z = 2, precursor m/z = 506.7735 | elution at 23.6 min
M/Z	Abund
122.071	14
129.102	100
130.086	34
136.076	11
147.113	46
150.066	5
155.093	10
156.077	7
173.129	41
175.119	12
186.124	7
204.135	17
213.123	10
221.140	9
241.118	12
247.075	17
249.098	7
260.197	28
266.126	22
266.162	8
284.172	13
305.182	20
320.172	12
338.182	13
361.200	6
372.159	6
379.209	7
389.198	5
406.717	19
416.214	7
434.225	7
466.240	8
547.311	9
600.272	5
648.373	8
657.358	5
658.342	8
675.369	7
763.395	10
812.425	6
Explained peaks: 147.113: y1+ +K, 204.135: y2+ +G, 305.182: y3+ +T, 434.225: y4+ +E, 547.311: y5+ +I, 675.369: y6+ +Q, 812.425: y7+ +H, 406.717: y7++, 338.182: b3+ +SIH, 466.240: b4+ +Q, 129.102: y1-H2O+, 130.086: y1-NH3+, 186.124: y2-H2O+, 416.214: y4-H2O+, 657.358: y6-H2O+, 658.342: y6-NH3+, 320.172: b3-H2O+, 173.129: a2+, 266.126: int(HQ), 379.209: int(IHQ)
First choice: SIHQIETGK - very high, 99%
Mods: none; Elemental formula: C43H73N13O15; Theoretical neutral mass: 1011.5349 Da; Matched intensity: 66%; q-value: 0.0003; From protein: DNA-damage-inducible protein J (TDE_0738, Q73PQ9); Protein's organism: Treponema denticola

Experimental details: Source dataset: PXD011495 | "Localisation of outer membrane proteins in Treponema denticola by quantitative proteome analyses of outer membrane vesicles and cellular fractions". Sample from Treponema denticola ATCC 35405. Conditions of this sample: strain: ATCC 35405. The enzyme used for digestion was trypsin. Fragmentation was carried out by HCD, with Q Exactive as the instrument.